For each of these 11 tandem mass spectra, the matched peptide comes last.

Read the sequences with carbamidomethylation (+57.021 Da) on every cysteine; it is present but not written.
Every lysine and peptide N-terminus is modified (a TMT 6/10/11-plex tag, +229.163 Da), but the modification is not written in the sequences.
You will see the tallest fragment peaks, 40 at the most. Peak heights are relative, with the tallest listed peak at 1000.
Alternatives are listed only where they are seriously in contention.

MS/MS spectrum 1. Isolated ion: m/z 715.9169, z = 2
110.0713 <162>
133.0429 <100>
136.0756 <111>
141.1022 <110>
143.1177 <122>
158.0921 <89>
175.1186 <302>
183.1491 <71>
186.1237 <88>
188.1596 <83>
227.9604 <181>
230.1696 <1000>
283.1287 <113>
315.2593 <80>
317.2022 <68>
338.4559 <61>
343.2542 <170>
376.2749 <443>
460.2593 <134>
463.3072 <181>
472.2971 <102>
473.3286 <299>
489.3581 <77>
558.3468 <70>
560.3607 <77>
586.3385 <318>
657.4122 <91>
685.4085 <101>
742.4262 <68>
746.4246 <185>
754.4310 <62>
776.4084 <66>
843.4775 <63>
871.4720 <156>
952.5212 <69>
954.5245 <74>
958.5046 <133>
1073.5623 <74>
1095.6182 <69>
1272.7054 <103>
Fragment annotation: {"y1 +K": 376.2749, "y2 +P": 473.3286, "y3 +S": 560.3607, "y5 +GE": 746.4246, "b1 +I": 343.2542, "b2 +E": 472.2971, "b3 +N": 586.3385, "b4 +V": 685.4085, "b5 +G": 742.4262, "b6 +E": 871.4720, "b7 +S": 958.5046, "a1": 315.2593, "a3": 558.3468, "a4": 657.4122, "a6": 843.4775, "cleaved tag": 230.1696}
Peptide candidates:
1. IENVGESPK | very high, 99%

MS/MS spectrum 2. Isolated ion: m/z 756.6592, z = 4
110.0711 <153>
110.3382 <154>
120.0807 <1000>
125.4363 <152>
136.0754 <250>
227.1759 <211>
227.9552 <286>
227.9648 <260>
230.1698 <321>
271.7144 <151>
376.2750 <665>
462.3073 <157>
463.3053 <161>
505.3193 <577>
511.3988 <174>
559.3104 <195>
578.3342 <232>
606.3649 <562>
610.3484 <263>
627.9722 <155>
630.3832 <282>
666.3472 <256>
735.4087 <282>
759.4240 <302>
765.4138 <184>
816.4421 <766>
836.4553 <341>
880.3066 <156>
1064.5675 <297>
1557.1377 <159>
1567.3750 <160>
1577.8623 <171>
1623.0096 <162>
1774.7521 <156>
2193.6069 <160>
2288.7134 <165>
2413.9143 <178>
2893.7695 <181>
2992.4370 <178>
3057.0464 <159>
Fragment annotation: {"y1 +K": 376.2750, "y2 +E": 505.3193, "y3 +T": 606.3649, "y4 +E": 735.4087, "b3 +WTL": 630.3832, "b4 +E": 759.4240, "b5 +G": 816.4421, "internal II": 227.1759, "immonium F": 120.0807, "cleaved tag": 230.1698}
Peptide candidates:
1. WTLEGPLGSNIILQFQDFETEK | high, 90%

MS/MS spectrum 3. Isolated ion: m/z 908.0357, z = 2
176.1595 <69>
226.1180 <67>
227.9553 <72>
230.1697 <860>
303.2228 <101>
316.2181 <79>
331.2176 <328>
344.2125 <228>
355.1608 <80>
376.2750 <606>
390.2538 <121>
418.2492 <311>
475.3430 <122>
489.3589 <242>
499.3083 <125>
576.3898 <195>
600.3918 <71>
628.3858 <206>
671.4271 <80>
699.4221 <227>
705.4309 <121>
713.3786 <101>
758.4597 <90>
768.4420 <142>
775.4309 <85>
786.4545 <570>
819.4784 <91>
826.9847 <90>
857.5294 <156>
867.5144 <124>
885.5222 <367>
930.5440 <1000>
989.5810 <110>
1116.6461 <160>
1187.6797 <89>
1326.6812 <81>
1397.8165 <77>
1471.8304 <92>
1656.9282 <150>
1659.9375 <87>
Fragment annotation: {"y1 +K": 376.2750, "y2 +V": 475.3430, "y3 +T": 576.3898, "y4 +E": 705.4309, "y6 +PQ": 930.5440, "y8 +SV": 1116.6461, "y9 +A": 1187.6797, "y11 +PL": 1397.8165, "b1 +T": 331.2176, "b2 +S": 418.2492, "b4 +PL": 628.3858, "b5 +A": 699.4221, "b6 +S": 786.4545, "b7 +V": 885.5222, "b6-18": 768.4420, "b7-18": 867.5144, "a1": 303.2228, "a2": 390.2538, "a4": 600.3918, "a5": 671.4271, "a6": 758.4597, "a7": 857.5294, "internal PQ": 226.1180, "internal PQE": 355.1608, "cleaved tag": 230.1697}
Peptide candidates:
1. TSPLASVPQETVK | very high, 99%

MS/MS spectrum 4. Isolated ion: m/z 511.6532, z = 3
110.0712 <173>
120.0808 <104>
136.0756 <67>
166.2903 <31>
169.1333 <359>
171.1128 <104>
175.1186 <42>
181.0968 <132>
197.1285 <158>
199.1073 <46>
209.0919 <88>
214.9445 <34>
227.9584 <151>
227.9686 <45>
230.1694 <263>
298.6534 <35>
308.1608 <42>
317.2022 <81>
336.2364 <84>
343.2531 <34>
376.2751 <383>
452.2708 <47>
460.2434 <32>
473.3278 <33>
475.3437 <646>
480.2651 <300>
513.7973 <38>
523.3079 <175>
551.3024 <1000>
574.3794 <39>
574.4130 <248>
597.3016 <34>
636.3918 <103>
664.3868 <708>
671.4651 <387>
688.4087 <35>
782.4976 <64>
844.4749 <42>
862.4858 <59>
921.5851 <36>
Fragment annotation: {"y1 +K": 376.2751, "y2 +V": 475.3437, "y3 +V": 574.4130, "y4 +P": 671.4651, "y4^2": 336.2364, "b1 +S": 317.2022, "b2 +Y": 480.2651, "b3 +A": 551.3024, "b4 +L": 664.3868, "b6 +PT": 862.4858, "b6-18": 844.4749, "a2": 452.2708, "a3": 523.3079, "a4": 636.3918, "internal PV-28": 169.1333, "internal PT-28": 171.1128, "internal PT-18": 181.0968, "internal PV": 197.1285, "internal PT": 199.1073, "immonium Y": 136.0756, "cleaved tag": 230.1694}
Peptide candidates:
1. SYALPTPVVK | very high, 99%

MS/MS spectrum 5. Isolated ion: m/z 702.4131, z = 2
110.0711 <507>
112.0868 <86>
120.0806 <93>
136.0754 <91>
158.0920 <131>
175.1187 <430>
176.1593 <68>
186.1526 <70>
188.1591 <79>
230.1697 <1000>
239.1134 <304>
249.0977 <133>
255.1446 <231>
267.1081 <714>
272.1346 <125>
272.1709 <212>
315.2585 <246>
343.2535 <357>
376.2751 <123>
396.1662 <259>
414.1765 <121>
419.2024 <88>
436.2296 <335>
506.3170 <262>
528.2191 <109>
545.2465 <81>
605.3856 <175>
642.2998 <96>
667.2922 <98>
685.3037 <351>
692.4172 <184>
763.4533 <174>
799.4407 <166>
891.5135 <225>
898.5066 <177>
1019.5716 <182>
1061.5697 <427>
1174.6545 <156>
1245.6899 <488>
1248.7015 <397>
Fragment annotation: {"y1 +R": 175.1187, "y2 +P": 272.1709, "y7": 799.4407, "y8 +V": 898.5066, "y9 +Y": 1061.5697, "b1 +L": 343.2535, "b2 +Y": 506.3170, "b3 +V": 605.3856, "b4 +S": 692.4172, "b5 +A": 763.4533, "b6 +Q": 891.5135, "b7 +Q": 1019.5716, "y1-17": 158.0920, "y2-17": 255.1446, "a1": 315.2585, "immonium R-17": 112.0868, "immonium Y": 136.0754, "cleaved tag": 230.1697}
Peptide candidates:
1. LYVSAQQIPR | very high, 99%

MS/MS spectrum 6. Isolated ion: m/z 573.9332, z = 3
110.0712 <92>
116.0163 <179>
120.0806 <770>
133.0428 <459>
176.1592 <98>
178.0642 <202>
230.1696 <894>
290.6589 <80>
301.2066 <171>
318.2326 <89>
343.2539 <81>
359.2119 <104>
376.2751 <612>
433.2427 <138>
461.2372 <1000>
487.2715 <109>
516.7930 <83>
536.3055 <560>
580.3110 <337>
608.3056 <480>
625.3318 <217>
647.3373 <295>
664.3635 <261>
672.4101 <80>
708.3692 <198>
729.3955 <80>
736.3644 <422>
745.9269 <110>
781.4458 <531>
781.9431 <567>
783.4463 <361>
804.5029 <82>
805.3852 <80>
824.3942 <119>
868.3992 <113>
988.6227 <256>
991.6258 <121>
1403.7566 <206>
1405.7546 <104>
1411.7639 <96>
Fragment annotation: {"y1 +K": 376.2751, "y2 +C": 536.3055, "y3 +Q": 664.3635, "y4 +C": 824.3942, "b1 +A": 301.2066, "b2 +C": 461.2372, "b3 +F": 608.3056, "b4 +Q": 736.3644, "y3-17": 647.3373, "a2": 433.2427, "a3": 580.3110, "a4": 708.3692, "immonium F": 120.0806, "immonium C(cam)": 133.0428, "cleaved tag": 230.1696}
Peptide candidates:
1. ACFQCCQCK | very high, 99%

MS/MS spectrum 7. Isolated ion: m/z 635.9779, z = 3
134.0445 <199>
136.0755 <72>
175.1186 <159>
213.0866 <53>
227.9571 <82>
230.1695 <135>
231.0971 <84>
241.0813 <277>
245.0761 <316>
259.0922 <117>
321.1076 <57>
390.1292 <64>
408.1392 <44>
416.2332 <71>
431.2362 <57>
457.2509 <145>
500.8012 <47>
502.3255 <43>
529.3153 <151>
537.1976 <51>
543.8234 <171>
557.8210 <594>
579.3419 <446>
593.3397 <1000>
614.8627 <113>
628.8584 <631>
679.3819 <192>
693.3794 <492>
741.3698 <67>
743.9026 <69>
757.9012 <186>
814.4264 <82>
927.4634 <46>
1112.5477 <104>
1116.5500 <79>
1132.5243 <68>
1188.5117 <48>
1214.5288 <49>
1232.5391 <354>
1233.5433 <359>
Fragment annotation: {"y1 +D": 134.0445, "b6^2": 500.8012, "b7^2 +G": 529.3153, "b8^2 +G": 557.8210, "b9^2 +A": 593.3397, "b10^2 +A": 628.8584, "b11^2 +E": 693.3794, "b12^2 +E": 757.9012, "y2-18": 245.0761, "internal EE-28": 231.0971, "internal EE-18": 241.0813, "internal EE": 259.0922, "cleaved tag": 230.1695}
Peptide candidates:
1. KNQGGGGGAAEEEED | very high, 99%

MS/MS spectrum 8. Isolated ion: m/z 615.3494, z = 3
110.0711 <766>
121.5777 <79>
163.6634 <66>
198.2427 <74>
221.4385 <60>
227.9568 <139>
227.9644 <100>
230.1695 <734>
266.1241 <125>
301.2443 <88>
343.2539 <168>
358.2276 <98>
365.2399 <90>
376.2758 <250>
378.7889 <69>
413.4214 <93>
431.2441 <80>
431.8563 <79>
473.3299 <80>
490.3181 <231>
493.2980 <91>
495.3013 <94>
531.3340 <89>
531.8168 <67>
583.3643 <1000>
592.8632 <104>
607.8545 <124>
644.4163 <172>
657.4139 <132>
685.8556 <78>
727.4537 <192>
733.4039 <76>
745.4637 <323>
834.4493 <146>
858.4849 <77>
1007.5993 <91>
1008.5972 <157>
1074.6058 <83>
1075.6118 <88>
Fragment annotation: {"y1 +K": 376.2758, "y2 +N": 490.3181, "y4 +QD": 733.4039, "y5 +T": 834.4493, "b1 +I": 343.2539, "b3 +ST": 531.3340, "b4 +L": 644.4163, "b5 +T": 745.4637, "b5-18": 727.4537, "immonium H": 110.0711, "cleaved tag": 230.1695}
Peptide candidates:
1. ISTLTHQTQDNK | very high, 99%

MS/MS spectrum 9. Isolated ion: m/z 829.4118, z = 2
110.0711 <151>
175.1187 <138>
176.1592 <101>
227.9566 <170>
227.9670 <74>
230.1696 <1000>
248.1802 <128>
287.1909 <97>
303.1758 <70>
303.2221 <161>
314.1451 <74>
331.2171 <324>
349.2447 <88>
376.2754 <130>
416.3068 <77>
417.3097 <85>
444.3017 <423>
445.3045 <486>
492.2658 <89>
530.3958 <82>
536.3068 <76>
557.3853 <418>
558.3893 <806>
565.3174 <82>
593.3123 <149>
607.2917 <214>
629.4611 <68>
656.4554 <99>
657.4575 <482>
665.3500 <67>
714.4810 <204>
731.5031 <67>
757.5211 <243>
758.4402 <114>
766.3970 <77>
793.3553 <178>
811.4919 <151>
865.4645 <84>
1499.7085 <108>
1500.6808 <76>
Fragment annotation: {"y1 +K": 376.2754, "y2 +C": 536.3068, "y3 +E": 665.3500, "y4 +T": 766.3970, "y5 +V": 865.4645, "b2 +FD": 492.2658, "b3 +D": 607.2917, "b5 +GE": 793.3553, "a1": 349.2447, "cleaved tag": 230.1696}
Peptide candidates:
1. FDDGEVTECK | high, 90%

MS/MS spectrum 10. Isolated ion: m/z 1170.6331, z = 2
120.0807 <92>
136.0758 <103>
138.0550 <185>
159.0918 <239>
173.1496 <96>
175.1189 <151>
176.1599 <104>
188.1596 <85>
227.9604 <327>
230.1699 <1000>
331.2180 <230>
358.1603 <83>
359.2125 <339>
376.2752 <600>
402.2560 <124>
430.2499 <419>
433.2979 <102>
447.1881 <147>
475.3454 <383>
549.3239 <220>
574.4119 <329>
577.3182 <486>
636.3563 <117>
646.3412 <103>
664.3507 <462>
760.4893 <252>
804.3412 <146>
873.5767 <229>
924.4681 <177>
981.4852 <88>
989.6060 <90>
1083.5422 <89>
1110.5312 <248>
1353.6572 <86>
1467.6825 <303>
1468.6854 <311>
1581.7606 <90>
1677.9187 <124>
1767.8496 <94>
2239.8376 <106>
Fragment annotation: {"y1 +K": 376.2752, "y2 +V": 475.3454, "y3 +V": 574.4119, "y4 +W": 760.4893, "y5 +I": 873.5767, "b1 +E": 359.2125, "b2 +A": 430.2499, "b3 +F": 577.3182, "b4 +S": 664.3507, "b6 +PY": 924.4681, "b7 +G": 981.4852, "b8 +E": 1110.5312, "b11 +IED": 1467.6825, "b4-18": 646.3412, "a1": 331.2180, "a2": 402.2560, "a3": 549.3239, "a4": 636.3563, "internal IED": 358.1603, "internal PYGE": 447.1881, "immonium F": 120.0807, "immonium Y": 136.0758, "immonium W": 159.0918, "cleaved tag": 230.1699, "b11 13C": 1468.6854}
Peptide candidates:
1. EAFSPYGEIEDIWVVK | very high, 99%

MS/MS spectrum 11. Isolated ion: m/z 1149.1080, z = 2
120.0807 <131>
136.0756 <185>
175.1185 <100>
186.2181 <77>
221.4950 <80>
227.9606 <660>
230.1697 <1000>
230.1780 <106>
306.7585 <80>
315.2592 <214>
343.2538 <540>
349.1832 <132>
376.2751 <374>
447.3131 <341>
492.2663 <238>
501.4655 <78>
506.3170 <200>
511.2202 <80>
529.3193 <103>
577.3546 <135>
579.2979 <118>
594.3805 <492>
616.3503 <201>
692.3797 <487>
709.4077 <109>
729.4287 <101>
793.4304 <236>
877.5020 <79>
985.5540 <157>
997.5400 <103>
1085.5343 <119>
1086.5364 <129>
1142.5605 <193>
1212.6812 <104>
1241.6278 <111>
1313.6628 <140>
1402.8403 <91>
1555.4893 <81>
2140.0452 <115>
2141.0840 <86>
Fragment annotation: {"y1 +K": 376.2751, "y2 +A": 447.3131, "y3 +F": 594.3805, "y4 +D": 709.4077, "y6 +YL": 985.5540, "y9 +GVA": 1212.6812, "b1 +L": 343.2538, "b2 +Y": 506.3170, "b3 +A": 577.3546, "b4 +D": 692.3797, "b5 +T": 793.4304, "b7 +YE": 1085.5343, "b8 +G": 1142.5605, "b9 +V": 1241.6278, "a1": 315.2592, "immonium F": 120.0807, "immonium Y": 136.0756, "cleaved tag": 230.1697, "b7 13C": 1086.5364}
Peptide candidates:
1. LYADTYEGVAYLDFAK | very high, 99%

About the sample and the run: The sample under study is from Drosophila melanogaster. Proteins were cut into peptides with trypsin. Which instrument and fragmentation? Orbitrap Fusion and HCD.